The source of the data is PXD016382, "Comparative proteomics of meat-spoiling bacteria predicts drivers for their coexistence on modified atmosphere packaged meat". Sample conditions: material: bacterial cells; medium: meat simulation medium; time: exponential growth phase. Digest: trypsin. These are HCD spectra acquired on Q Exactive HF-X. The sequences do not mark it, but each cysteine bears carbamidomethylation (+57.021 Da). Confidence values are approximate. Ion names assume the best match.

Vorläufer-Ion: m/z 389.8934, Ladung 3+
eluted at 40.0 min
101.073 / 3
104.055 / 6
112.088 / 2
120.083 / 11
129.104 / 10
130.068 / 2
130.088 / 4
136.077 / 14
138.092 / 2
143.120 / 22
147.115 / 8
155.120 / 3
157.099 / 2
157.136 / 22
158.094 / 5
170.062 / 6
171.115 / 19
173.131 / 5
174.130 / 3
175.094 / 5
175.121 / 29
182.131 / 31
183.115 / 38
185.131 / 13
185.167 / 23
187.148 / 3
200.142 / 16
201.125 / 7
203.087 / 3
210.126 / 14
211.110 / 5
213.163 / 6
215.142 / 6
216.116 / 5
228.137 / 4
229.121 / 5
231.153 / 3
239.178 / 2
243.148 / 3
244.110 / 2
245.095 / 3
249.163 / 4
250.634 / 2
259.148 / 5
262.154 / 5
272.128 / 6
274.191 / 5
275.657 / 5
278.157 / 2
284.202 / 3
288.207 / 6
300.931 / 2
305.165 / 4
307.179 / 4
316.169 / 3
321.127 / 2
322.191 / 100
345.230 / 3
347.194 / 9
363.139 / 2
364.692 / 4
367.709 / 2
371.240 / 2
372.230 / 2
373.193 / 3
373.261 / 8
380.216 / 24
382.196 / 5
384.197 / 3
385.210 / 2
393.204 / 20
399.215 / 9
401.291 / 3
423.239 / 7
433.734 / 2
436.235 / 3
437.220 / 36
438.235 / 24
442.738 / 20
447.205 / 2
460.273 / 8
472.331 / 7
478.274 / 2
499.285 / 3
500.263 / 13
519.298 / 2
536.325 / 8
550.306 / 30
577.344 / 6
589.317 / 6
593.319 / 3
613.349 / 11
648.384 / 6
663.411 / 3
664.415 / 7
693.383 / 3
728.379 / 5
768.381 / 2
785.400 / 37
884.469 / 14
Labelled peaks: {"y7+": 785.400, "y1+": 175.121, "a2+": 143.120, "y8++": 442.738, "y7++": 393.204, "b2+": 171.115, "y8+": 884.469, "y4+": 500.263, "y5+": 613.349, "y3+": 399.215, "int(VGD)": 272.128, "y1-NH3+": 158.094, "y2+": 262.154, "y6+": 728.379, "y6++": 364.692, "y5++": 307.179, "b3+": 284.202, "y9++": 499.285, "y7-H2O++": 384.197, "y4++": 250.634, "y8-H2O++": 433.734, "int(IVGD)": 385.210, "R-NH3 immonium": 112.088}
Suggested sequence: VAIVGDLTHSR (very strong, 99%)
Mods: none; Elemental formula: C50H86N16O16; Monoisotopic mass: 1166.6408 Da; Mass error: +15.0 ppm; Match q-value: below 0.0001; Observed mass: 1166.658 Da; Residues whose order the peaks leave open: V1-A2